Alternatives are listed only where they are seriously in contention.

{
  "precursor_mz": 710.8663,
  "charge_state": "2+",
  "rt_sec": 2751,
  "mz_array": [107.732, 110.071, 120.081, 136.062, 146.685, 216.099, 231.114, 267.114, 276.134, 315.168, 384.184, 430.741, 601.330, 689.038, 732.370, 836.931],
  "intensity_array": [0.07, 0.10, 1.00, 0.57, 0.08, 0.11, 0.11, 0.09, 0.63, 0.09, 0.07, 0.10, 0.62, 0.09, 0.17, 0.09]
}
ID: GAFVSQVMPGSAAAK (0.60)
Measured neutral mass: 1419.718 Da
Peak labels: 120.081 [Imm-F] | 276.134 [b3] | 601.330 [y7] | 732.370 [y8] | 231.114 [internal-VM] | 216.099 [internal-SQ] | 315.168 [internal-VSQ]

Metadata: Proteins were cut into peptides with trypsin.